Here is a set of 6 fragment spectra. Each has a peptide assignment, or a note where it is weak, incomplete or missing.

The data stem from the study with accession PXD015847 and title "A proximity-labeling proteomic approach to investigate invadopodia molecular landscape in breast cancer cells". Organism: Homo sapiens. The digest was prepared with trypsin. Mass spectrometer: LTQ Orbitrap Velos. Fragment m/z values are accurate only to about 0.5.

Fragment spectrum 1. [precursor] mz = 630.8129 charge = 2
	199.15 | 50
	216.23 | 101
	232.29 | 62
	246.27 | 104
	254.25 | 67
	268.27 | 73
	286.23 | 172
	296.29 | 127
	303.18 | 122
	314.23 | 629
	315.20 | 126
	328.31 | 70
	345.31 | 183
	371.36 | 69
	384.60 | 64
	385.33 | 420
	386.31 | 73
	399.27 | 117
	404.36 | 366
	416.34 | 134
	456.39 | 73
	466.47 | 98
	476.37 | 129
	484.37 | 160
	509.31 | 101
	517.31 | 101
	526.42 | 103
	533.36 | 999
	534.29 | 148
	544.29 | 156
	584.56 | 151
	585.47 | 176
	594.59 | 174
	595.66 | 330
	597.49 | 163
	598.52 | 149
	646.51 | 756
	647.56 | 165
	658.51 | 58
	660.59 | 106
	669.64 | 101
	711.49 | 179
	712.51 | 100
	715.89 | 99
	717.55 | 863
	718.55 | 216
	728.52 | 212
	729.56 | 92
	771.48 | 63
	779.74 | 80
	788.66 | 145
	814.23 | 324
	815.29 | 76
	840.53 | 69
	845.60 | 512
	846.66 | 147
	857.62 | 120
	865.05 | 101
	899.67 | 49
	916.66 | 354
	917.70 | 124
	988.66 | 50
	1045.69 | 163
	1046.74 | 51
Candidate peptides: no confident match

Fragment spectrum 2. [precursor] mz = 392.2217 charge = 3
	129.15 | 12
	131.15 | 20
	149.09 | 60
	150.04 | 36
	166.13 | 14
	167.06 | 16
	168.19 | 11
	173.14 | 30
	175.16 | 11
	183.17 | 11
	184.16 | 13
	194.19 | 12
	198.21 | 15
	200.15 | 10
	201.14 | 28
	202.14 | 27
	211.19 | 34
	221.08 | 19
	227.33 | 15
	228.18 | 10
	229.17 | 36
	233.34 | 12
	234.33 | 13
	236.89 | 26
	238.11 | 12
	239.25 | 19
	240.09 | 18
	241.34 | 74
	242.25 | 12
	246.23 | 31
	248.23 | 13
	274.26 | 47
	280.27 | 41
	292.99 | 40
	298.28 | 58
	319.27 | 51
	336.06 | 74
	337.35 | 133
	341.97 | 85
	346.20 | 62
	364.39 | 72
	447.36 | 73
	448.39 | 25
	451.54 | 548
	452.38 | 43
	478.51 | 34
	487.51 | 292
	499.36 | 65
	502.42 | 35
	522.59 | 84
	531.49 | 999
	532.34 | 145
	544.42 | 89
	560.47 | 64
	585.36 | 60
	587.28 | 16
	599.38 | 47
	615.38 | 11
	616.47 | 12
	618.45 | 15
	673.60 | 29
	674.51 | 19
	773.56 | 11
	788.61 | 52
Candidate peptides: {"IC(cam)LDILKD(cam)K": 0.65, "IC(cam)LDILK(cam)DK": 0.05, "none of these": 0.30}
The fragments leave the site open.
Peak identities for the first candidate:
	129.15 | 12 none
	131.15 | 20 none
	149.09 | 60 none
	150.04 | 36 none
	166.13 | 14 none
	167.06 | 16 none
	168.19 | 11 none
	173.14 | 30 none
	175.16 | 11 none
	183.17 | 11 none
	184.16 | 13 none
	194.19 | 12 none
	198.21 | 15 none
	200.15 | 10 none
	201.14 | 28 none
	202.14 | 27 none
	211.19 | 34 none
	221.08 | 19 none
	227.33 | 15 none
	228.18 | 10 none
	229.17 | 36 none
	233.34 | 12 none
	234.33 | 13 none
	236.89 | 26 none
	238.11 | 12 none
	239.25 | 19 none
	240.09 | 18 none
	241.34 | 74 none
	242.25 | 12 none
	246.23 | 31 a2
	248.23 | 13 none
	274.26 | 47 b2
	280.27 | 41 none
	292.99 | 40 none
	298.28 | 58 none
	319.27 | 51 y2
	336.06 | 74 none
	337.35 | 133 y5²⁺
	341.97 | 85 none
	346.20 | 62 none
	364.39 | 72 none
	447.36 | 73 y3
	448.39 | 25 y3 isotope
	451.54 | 548 y7²⁺
	452.38 | 43 none
	478.51 | 34 none
	487.51 | 292 none
	499.36 | 65 none
	502.42 | 35 b4
	522.59 | 84 y8-H2O²⁺
	531.49 | 999 y8²⁺
	532.34 | 145 none
	544.42 | 89 none
	560.47 | 64 y4
	585.36 | 60 none
	587.28 | 16 none
	599.38 | 47 none
	615.38 | 11 none
	616.47 | 12 none
	618.45 | 15 none
	673.60 | 29 y5
	674.51 | 19 none
	773.56 | 11 none
	788.61 | 52 y6

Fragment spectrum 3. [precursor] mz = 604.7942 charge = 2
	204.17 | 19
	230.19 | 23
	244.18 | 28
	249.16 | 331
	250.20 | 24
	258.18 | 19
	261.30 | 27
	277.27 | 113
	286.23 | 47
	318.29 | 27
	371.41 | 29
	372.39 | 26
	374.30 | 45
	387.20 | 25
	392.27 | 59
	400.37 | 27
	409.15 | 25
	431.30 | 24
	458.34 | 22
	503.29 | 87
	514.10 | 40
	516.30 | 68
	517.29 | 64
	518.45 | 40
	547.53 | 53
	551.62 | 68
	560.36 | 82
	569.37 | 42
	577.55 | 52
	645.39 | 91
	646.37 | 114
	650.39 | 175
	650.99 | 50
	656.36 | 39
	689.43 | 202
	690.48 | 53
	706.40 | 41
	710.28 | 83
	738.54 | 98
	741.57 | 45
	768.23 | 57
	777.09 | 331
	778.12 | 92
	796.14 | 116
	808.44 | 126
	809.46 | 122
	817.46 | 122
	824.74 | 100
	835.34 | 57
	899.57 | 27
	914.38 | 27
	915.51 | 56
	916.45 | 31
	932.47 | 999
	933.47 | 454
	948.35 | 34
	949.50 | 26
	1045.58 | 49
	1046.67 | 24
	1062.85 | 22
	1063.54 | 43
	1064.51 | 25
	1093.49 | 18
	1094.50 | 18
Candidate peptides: {"YIDQE(cam)ELNK": 0.45, "YIDQEE(cam)LNK": 0.30, "none of these": 0.25}
The fragments leave the site open.
Peak identities for the first candidate:
	204.17 | 19 none
	230.19 | 23 none
	244.18 | 28 y2-NH3
	249.16 | 331 a2
	250.20 | 24 none
	258.18 | 19 none
	261.30 | 27 y2
	277.27 | 113 b2
	286.23 | 47 none
	318.29 | 27 none
	371.41 | 29 none
	372.39 | 26 none
	374.30 | 45 none
	387.20 | 25 none
	392.27 | 59 b3
	400.37 | 27 none
	409.15 | 25 none
	431.30 | 24 none
	458.34 | 22 none
	503.29 | 87 y4
	514.10 | 40 none
	516.30 | 68 none
	517.29 | 64 none
	518.45 | 40 none
	547.53 | 53 none
	551.62 | 68 none
	560.36 | 82 none
	569.37 | 42 none
	577.55 | 52 none
	645.39 | 91 none
	646.37 | 114 none
	650.39 | 175 none
	650.99 | 50 none
	656.36 | 39 none
	689.43 | 202 y5
	690.48 | 53 y5 isotope
	706.40 | 41 b5
	710.28 | 83 none
	738.54 | 98 none
	741.57 | 45 none
	768.23 | 57 none
	777.09 | 331 none
	778.12 | 92 none
	796.14 | 116 none
	808.44 | 126 none
	809.46 | 122 none
	817.46 | 122 y6
	824.74 | 100 none
	835.34 | 57 b6
	899.57 | 27 none
	914.38 | 27 y7-H2O
	915.51 | 56 y7-NH3
	916.45 | 31 y7-NH3 isotope
	932.47 | 999 y7
	933.47 | 454 y7 isotope
	948.35 | 34 b7
	949.50 | 26 b7 isotope
	1045.58 | 49 none
	1046.67 | 24 none
	1062.85 | 22 none
	1063.54 | 43 none
	1064.51 | 25 none
	1093.49 | 18 none
	1094.50 | 18 none

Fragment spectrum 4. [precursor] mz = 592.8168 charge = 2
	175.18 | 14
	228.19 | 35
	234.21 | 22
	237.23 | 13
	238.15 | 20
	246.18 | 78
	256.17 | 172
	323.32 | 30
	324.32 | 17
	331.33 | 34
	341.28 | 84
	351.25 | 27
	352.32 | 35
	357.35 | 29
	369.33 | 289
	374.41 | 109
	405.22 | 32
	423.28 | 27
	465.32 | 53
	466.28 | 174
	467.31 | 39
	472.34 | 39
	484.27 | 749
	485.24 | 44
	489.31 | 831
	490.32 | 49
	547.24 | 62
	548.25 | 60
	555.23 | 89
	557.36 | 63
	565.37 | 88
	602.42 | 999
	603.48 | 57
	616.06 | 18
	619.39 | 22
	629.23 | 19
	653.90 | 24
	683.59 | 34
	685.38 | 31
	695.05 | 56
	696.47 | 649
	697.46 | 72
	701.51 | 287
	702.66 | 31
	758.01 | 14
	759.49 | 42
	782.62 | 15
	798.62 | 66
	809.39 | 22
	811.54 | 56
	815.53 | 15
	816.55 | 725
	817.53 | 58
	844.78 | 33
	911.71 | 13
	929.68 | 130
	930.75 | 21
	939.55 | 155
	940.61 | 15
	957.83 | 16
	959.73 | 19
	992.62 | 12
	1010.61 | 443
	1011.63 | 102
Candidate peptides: {"(fo)-NLLDVIDQAR": 0.90}
Explained intensity: 87%
Residues whose order the peaks leave open: N1-L2
Peak identities:
	175.18 | 14 y1
	228.19 | 35 none
	234.21 | 22 none
	237.23 | 13 none
	238.15 | 20 none
	246.18 | 78 y2
	256.17 | 172 b2
	323.32 | 30 none
	324.32 | 17 none
	331.33 | 34 none
	341.28 | 84 a3
	351.25 | 27 none
	352.32 | 35 b3-NH3
	357.35 | 29 y3-NH3
	369.33 | 289 b3
	374.41 | 109 y3
	405.22 | 32 none
	423.28 | 27 none
	465.32 | 53 y8²⁺
	466.28 | 174 b4-H2O
	467.31 | 39 none
	472.34 | 39 y4-NH3
	484.27 | 749 b4
	485.24 | 44 b4 isotope
	489.31 | 831 y4
	490.32 | 49 y4 isotope
	547.24 | 62 none
	548.25 | 60 none
	555.23 | 89 none
	557.36 | 63 none
	565.37 | 88 b5-H2O
	602.42 | 999 y5
	603.48 | 57 y5 isotope
	616.06 | 18 none
	619.39 | 22 none
	629.23 | 19 none
	653.90 | 24 none
	683.59 | 34 none
	685.38 | 31 none
	695.05 | 56 none
	696.47 | 649 b6
	697.46 | 72 b6 isotope
	701.51 | 287 y6
	702.66 | 31 y6 isotope
	758.01 | 14 none
	759.49 | 42 none
	782.62 | 15 none
	798.62 | 66 none
	809.39 | 22 none
	811.54 | 56 b7
	815.53 | 15 none
	816.55 | 725 y7
	817.53 | 58 y7 isotope
	844.78 | 33 none
	911.71 | 13 none
	929.68 | 130 y8
	930.75 | 21 y8 isotope
	939.55 | 155 b8
	940.61 | 15 b8 isotope
	957.83 | 16 none
	959.73 | 19 none
	992.62 | 12 b9-H2O
	1010.61 | 443 b9
	1011.63 | 102 b9 isotope

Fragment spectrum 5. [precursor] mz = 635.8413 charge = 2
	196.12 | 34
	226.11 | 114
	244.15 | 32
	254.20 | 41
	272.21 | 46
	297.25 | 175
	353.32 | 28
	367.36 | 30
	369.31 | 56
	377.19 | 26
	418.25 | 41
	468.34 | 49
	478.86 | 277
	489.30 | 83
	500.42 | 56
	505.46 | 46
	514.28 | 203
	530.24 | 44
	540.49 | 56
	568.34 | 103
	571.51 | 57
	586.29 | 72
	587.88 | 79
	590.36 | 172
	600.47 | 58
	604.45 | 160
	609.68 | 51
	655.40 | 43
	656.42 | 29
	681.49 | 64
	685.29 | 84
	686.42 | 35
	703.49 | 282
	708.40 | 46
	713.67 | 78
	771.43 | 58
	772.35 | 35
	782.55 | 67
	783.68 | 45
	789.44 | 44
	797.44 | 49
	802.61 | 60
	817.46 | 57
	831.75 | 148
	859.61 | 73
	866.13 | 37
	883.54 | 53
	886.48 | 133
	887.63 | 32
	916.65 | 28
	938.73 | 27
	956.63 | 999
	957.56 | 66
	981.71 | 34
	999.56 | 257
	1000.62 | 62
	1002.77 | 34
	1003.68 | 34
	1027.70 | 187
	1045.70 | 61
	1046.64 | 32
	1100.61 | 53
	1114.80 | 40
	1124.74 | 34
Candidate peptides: {"(cam)-VSAPGVLTAQDR": 0.65, "none of these": 0.35}
Peak identities:
	196.12 | 34 none
	226.11 | 114 b2-H2O
	244.15 | 32 b2
	254.20 | 41 none
	272.21 | 46 y2-H2O
	297.25 | 175 b3-H2O
	353.32 | 28 none
	367.36 | 30 none
	369.31 | 56 none
	377.19 | 26 none
	418.25 | 41 y3
	468.34 | 49 none
	478.86 | 277 y9²⁺
	489.30 | 83 y4
	500.42 | 56 none
	505.46 | 46 none
	514.28 | 203 y10²⁺
	530.24 | 44 none
	540.49 | 56 none
	568.34 | 103 b6
	571.51 | 57 none
	586.29 | 72 none
	587.88 | 79 none
	590.36 | 172 y5
	600.47 | 58 none
	604.45 | 160 none
	609.68 | 51 none
	655.40 | 43 none
	656.42 | 29 none
	681.49 | 64 b7
	685.29 | 84 none
	686.42 | 35 none
	703.49 | 282 y6
	708.40 | 46 none
	713.67 | 78 none
	771.43 | 58 none
	772.35 | 35 none
	782.55 | 67 b8
	783.68 | 45 none
	789.44 | 44 none
	797.44 | 49 none
	802.61 | 60 y7
	817.46 | 57 none
	831.75 | 148 none
	859.61 | 73 y8
	866.13 | 37 none
	883.54 | 53 none
	886.48 | 133 none
	887.63 | 32 none
	916.65 | 28 none
	938.73 | 27 none
	956.63 | 999 y9
	957.56 | 66 y9 isotope
	981.71 | 34 b10
	999.56 | 257 none
	1000.62 | 62 none
	1002.77 | 34 none
	1003.68 | 34 none
	1027.70 | 187 y10
	1045.70 | 61 none
	1046.64 | 32 none
	1100.61 | 53 none
	1114.80 | 40 y11
	1124.74 | 34 none

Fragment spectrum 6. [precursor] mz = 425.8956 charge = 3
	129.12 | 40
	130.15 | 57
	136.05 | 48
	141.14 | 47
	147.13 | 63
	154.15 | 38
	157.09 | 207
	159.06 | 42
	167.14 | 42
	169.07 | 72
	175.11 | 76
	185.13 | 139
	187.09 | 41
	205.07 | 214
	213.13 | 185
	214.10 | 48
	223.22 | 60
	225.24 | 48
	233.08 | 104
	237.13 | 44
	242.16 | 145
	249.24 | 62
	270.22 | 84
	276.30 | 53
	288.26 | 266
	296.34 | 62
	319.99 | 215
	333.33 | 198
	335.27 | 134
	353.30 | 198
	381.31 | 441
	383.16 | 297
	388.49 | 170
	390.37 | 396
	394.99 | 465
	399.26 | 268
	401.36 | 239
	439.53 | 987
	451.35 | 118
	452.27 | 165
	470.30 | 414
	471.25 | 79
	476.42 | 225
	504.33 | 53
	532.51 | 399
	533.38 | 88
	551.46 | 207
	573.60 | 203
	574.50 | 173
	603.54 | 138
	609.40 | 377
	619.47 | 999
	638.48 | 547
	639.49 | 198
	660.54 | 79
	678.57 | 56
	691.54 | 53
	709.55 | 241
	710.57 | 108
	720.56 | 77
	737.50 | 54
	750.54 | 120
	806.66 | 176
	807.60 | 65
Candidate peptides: {"(+26)-EGWAPASYLKK": 0.80, "none of these": 0.20}
Peak identities:
	129.12 | 40 none
	130.15 | 57 y1-NH3
	136.05 | 48 none
	141.14 | 47 none
	147.13 | 63 y1
	154.15 | 38 none
	157.09 | 207 none
	159.06 | 42 none
	167.14 | 42 none
	169.07 | 72 none
	175.11 | 76 none
	185.13 | 139 a2
	187.09 | 41 none
	205.07 | 214 none
	213.13 | 185 b2
	214.10 | 48 none
	223.22 | 60 none
	225.24 | 48 none
	233.08 | 104 none
	237.13 | 44 none
	242.16 | 145 none
	249.24 | 62 none
	270.22 | 84 none
	276.30 | 53 y4²⁺
	288.26 | 266 none
	296.34 | 62 none
	319.99 | 215 y5²⁺ or b6²⁺
	333.33 | 198 none
	335.27 | 134 none
	353.30 | 198 none
	381.31 | 441 b3-H2O
	383.16 | 297 none
	388.49 | 170 y3
	390.37 | 396 none
	394.99 | 465 y7-H2O²⁺
	399.26 | 268 b3
	401.36 | 239 none
	439.53 | 987 y8²⁺
	451.35 | 118 none
	452.27 | 165 b4-H2O
	470.30 | 414 b4
	471.25 | 79 b4 isotope
	476.42 | 225 none
	504.33 | 53 none
	532.51 | 399 y9²⁺
	533.38 | 88 none
	551.46 | 207 y4
	573.60 | 203 none
	574.50 | 173 none
	603.54 | 138 none
	609.40 | 377 none
	619.47 | 999 none
	638.48 | 547 y5
	639.49 | 198 y5 isotope
	660.54 | 79 none
	678.57 | 56 none
	691.54 | 53 y6-H2O
	709.55 | 241 y6
	710.57 | 108 y6 isotope
	720.56 | 77 none
	737.50 | 54 none
	750.54 | 120 none
	806.66 | 176 y7
	807.60 | 65 y7 isotope